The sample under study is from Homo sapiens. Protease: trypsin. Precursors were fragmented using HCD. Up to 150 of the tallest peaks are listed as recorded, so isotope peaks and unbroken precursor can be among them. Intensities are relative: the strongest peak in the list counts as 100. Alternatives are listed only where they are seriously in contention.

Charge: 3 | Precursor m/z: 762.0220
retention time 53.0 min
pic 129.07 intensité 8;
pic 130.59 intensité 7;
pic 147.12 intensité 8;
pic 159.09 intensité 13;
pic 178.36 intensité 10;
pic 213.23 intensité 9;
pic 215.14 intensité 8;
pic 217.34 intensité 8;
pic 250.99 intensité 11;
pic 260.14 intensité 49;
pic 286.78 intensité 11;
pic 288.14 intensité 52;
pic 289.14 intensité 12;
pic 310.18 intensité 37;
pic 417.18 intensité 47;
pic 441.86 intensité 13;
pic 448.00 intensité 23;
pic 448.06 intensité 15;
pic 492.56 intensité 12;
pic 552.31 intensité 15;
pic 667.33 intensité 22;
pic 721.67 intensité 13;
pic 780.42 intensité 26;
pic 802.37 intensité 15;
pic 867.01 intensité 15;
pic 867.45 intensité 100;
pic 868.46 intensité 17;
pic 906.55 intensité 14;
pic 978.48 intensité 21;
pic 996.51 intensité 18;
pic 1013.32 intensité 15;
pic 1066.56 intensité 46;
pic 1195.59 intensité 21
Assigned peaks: y1 147.12, Imm-W 159.09, a2 260.14, b2 288.14, b2 isotope 289.14, y2 310.18, b3 417.18, y4 552.31, y5 667.33, y6 780.42, y7 867.45, y8-NH3 978.48, y9 1066.56, y10 1195.59
ID: TWELAN[Deamidated]NMQEAQSIDEIYK (45%); alternatively TWELANN[Deamidated]MQEAQSIDEIYK (40%); alternatively TWELANNMQ[Deamidated]EAQSIDEIYK (10%)
From protein: COP9 signalosome complex subunit 5 (COPS5, Q92905)
Protein positions: 12-30
Organism: Homo sapiens
Measured neutral mass: 2283.044 Da